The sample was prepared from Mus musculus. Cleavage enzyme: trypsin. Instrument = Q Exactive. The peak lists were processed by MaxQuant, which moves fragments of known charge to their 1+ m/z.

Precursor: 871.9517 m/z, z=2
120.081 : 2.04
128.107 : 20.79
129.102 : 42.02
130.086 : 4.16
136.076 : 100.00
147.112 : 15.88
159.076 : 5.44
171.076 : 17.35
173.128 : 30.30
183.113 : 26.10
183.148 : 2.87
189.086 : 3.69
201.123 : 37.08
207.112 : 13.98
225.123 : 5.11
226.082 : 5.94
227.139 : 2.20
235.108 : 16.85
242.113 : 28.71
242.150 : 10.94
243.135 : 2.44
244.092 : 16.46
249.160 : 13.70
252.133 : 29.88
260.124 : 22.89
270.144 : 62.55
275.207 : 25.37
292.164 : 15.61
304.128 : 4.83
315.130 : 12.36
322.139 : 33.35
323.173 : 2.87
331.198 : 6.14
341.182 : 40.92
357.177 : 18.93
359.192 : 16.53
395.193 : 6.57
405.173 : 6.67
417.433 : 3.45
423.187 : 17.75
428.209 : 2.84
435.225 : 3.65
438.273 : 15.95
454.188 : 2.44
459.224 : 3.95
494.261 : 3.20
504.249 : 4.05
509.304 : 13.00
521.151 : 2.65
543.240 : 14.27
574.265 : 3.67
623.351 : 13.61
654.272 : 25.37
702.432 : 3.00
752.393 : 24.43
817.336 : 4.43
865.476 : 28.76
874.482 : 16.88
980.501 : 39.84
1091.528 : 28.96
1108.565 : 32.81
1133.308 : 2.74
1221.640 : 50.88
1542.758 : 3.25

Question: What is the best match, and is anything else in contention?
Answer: VTSAYLQDIENAYKK
ID confidence: 99%

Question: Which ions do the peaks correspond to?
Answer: 136.076: Imm-Y, 270.144: b3-H2O+, 1221.640: y10+, 129.102: y1-H2O+, 341.182: b4-H2O+, 980.501: y8+, 201.123: b2+, 322.139: int(SAY), 1108.565: y9+, 173.128: a2+, 1091.528: y9-NH3+, 865.476: y7+, 242.113: int(TSA-H2O), 183.113: b2-H2O+, 275.207: y2+, 752.393: y6+, 260.124: int(TSA), 357.177: int(LQD), 423.187: int(TSAY), 171.076: int(TS-H2O), 235.108: int(AY), 359.192: b4+, 244.092: int(QD), 438.273: y3+, 147.112: y1+, 292.164: int(YK), 207.112: int(AY-CO), 623.351: y5+, 509.304: y4+, 315.130: int(ENA), 242.150: int(LQ), 331.198: a4+, 159.076: int(SA), 225.123: int(IE-H2O), 304.128: int(SAY-H2O), 130.086: y1-NH3+, 504.249: b5-H2O+, 189.086: int(TS), 435.225: int(SAYL), 1542.758: y13+, 243.135: int(IE)

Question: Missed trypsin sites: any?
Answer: 1, C-terminal to K14.

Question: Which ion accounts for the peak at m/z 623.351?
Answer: The m/z 623.351 peak is y5+, meaning the last 5 residues (NAYKK), charge 1+.